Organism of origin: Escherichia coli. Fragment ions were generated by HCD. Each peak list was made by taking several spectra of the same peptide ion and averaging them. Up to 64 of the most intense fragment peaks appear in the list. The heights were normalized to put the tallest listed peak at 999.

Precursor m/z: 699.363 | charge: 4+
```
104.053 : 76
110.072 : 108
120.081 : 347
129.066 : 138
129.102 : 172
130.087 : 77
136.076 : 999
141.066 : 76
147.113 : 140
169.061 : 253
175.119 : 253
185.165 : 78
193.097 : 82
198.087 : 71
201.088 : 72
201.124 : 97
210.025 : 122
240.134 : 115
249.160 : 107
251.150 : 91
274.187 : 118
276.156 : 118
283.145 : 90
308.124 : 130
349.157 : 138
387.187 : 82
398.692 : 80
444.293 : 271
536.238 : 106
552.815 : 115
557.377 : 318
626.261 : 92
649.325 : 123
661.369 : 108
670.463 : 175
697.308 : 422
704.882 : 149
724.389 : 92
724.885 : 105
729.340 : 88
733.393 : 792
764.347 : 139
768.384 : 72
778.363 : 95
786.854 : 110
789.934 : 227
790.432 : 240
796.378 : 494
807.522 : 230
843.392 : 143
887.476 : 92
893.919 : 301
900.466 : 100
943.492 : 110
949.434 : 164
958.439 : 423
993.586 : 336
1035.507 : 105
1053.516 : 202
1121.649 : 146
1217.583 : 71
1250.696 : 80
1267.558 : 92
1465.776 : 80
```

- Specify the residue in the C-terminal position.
  Residue: arginine (R).

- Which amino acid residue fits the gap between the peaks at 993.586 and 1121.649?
  Difference 128.063, in line with glutamine (Q) (residue mass 128.059).

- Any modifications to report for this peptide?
  Yes, list carbamidomethylation on C4.

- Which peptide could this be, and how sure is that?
  1) LHTC(+57.02)NAVLSGYLGSAEQGEHILGIVR (confidence 99%)

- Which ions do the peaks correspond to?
  110.072: Imm-H | 136.076: Imm-Y | 175.119: y1 | 201.088: int. AE | 201.124: int. LS | 251.150: b2 | 274.187: y2 | 308.124: int. SGY | 349.157: b6(2+) | 398.692: b7(2+) | 444.293: y4 | 552.815: y10-17(2+) | 557.377: y5 | 661.369: y12(2+) | 670.463: y6 | 697.308: b6 | 704.882: y13(2+) | 724.389: y14-18(2+) | 724.885: y14-17(2+) | 733.393: y14(2+) | 768.384: a7 | 778.363: b7-18 | 789.934: y15(2+) | 790.432: y15(2+) M+1 | 796.378: b7 | 807.522: y7 | 943.492: y18(2+) | 993.586: y9 | 1035.507: b10-18 | 1053.516: b10 | 1121.649: y10 | 1250.696: y11 | 1465.776: y14

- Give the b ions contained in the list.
  b2, b6, b7 and b10.